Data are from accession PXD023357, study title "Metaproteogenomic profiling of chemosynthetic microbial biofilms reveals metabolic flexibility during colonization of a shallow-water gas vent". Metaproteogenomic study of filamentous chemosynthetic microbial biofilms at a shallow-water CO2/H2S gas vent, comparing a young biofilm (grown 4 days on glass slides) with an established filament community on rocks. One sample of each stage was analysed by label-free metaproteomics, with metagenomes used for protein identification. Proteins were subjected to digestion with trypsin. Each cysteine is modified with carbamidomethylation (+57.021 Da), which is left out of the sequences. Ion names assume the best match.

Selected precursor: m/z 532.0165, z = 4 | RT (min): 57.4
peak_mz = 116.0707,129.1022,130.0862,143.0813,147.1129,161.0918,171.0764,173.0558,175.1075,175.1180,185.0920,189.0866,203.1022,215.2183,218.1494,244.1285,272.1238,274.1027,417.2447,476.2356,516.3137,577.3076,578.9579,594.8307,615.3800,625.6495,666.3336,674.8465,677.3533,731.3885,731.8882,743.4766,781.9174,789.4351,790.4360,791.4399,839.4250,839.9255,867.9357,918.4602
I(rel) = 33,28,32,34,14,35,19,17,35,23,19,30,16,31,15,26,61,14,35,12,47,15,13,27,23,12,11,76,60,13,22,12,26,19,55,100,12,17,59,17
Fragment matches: 175.1180 y1 +R, 417.2447 y3 +LE, 516.3137 y4 +V, 615.3800 y5 +V, 743.4766 y6 +K, 594.8307 y10++, 674.8465 y11++ +C, 731.3885 y12++ +L, 781.9174 y13++ +T, 839.4250 y14++ +D, 867.9357 y15++ +G, 578.9579 y15+++, 918.4602 y16++ +T, 189.0866 b2 +ST, 666.3336 y11-NH3++, 171.0764 b2-H2O, 272.1238 b3-H2O, 161.0918 a2, 173.0558 internal-GD, 175.1075 internal-TT-CO, 185.0920 internal-TT-H2O, 203.1022 internal-TT, 244.1285 internal-DK, 274.1027 internal-TGD, 731.8882 y12++ isotope, 839.9255 y14++ isotope
Best match: STTTGDTLCSDKDKVVLER 0.99
Mods: only the fixed ones
Formula: C86H149N25O35S
Calculated mass: 2124.0369 Da
Matched intensity: 61%
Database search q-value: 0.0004
Neutral mass: 2124.037 Da
Residues whose order the peaks leave open: S1-T2, S10-D13, L17-E18